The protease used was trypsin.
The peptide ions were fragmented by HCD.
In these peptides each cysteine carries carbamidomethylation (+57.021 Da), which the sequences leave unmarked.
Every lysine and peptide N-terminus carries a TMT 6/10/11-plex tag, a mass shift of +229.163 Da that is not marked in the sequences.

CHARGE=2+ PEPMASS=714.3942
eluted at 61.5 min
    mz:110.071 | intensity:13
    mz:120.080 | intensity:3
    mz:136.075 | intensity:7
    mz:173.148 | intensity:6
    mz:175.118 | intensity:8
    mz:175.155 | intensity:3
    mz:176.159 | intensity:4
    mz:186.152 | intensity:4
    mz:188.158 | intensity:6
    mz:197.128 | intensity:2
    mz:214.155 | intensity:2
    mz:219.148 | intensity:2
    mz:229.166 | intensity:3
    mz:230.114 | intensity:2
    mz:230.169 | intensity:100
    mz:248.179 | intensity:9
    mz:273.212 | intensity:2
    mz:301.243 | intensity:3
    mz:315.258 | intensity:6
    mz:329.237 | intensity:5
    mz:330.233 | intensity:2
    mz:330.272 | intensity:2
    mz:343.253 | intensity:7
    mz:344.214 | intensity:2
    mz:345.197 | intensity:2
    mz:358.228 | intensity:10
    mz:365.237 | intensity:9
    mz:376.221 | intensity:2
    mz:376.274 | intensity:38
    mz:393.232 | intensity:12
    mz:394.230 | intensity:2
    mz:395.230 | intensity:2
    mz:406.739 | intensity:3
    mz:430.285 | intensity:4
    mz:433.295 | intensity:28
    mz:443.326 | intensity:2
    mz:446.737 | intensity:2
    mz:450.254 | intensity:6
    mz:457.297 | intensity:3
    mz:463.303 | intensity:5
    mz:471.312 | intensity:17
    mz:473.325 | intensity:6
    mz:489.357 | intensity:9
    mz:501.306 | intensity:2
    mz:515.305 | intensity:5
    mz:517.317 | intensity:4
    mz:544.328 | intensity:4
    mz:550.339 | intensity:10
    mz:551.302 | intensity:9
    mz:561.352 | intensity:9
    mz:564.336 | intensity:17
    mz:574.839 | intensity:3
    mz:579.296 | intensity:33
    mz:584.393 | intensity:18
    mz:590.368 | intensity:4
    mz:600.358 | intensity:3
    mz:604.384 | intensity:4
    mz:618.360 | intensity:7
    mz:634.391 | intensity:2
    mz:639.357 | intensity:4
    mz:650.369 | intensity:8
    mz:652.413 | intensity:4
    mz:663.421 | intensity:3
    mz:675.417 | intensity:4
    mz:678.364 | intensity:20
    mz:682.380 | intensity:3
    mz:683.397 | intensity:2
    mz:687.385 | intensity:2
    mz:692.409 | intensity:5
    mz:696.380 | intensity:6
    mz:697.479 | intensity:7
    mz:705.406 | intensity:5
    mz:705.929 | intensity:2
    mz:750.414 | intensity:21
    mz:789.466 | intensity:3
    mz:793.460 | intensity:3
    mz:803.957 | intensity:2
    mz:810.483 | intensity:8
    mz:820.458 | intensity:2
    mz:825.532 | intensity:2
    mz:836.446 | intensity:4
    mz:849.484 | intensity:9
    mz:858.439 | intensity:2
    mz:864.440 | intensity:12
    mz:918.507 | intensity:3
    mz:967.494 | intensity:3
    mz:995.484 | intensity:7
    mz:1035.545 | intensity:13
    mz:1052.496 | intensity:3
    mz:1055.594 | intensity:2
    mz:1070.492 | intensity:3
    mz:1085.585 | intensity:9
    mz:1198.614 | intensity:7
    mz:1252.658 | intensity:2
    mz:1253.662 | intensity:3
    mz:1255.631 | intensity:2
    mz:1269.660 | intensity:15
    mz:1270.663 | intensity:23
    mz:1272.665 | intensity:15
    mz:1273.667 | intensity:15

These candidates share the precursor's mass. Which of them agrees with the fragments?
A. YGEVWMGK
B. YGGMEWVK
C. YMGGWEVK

Candidate A. b and y ions that find a matching peak: 13 for A, 5 for B and 5 for C.

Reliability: firm
Marked peaks: Y immonium = 136.075, whole tag = 230.169, a1 = 365.237, y1 = 376.274, b1 = 393.232, y2 = 433.295, b2 = 450.254, a3 = 551.302, y3 = 564.336, b3 = 579.296, a4 = 650.369, b4 = 678.364, y4 = 750.414, a5 = 836.446, y5 = 849.484, b5 = 864.440, b6 = 995.484, y7 = 1035.545, b7 = 1052.496